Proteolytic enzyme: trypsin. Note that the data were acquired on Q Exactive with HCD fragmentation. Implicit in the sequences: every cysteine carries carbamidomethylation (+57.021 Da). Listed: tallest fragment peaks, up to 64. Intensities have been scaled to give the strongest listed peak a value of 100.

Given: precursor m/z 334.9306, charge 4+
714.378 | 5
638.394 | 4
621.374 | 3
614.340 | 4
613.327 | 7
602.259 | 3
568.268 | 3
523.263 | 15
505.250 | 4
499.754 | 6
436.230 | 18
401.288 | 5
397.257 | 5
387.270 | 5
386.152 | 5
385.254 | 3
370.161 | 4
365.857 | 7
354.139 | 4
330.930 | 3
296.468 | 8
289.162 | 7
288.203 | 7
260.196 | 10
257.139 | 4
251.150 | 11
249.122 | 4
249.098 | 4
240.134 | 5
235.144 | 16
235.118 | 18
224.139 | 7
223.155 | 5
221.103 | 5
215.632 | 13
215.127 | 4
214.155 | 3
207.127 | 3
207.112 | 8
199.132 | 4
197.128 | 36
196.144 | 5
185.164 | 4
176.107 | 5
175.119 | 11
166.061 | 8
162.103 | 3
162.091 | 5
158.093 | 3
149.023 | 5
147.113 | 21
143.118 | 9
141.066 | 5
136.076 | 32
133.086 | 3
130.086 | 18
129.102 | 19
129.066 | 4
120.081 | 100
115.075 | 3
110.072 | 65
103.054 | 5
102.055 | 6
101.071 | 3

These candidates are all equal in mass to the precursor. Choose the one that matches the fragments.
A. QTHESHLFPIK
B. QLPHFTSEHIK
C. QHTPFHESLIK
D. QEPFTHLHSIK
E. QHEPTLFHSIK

B, which is QLPHFTSEHIK. In terms of matched b and y ions, the counts are 2 for A, 9 for B, 2 for C, 3 for D and 3 for E.

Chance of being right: 0.99
Fragment annotation: 101.071 -> a1, 102.055 -> E immonium, 110.072 -> H immonium, 120.081 -> F immonium, 129.102 -> y1-H2O, 130.086 -> y1-NH3, 147.113 -> y1, 176.107 -> y4+++, 199.132 -> y3++, 214.155 -> a2, 223.155 -> int. HI-CO, 224.139 -> b2-H2O, 235.118 -> int. PH, 249.122 -> int. FT, 251.150 -> int. HI, 260.196 -> y2, 354.139 -> int. SEH, 365.857 -> y9+++, 397.257 -> y3, 499.754 -> y8++, 613.327 -> y5, 714.378 -> y6